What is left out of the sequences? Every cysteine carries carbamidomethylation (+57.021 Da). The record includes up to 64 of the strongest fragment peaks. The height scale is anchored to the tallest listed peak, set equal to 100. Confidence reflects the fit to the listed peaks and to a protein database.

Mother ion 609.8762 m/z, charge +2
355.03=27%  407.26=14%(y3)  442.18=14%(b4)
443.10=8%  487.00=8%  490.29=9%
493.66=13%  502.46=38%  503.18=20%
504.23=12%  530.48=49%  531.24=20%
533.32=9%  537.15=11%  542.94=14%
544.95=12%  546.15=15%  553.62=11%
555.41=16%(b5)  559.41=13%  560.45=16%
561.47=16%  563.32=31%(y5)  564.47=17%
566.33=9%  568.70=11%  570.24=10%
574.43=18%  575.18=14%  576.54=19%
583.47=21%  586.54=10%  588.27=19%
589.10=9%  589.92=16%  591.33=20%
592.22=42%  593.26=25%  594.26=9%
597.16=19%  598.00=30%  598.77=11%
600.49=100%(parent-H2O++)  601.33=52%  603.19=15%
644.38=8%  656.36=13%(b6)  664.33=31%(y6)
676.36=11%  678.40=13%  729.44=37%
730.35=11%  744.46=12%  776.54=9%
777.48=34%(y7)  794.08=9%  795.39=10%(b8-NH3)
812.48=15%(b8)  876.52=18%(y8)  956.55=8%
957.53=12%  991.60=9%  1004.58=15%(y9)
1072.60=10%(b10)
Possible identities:
- LTQVLTGVFLK (0.99)
Modifications: none
Backbone bonds with an ion: 7 of 10
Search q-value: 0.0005
Measured neutral mass: 1217.738 Da
Residues whose order the peaks leave open: L1-T2, G7-V8, F9-L10

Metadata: Cleaved with trypsin. Spectra were acquired by CID fragmentation. The fragment scans are low resolution (about ±0.5 m/z).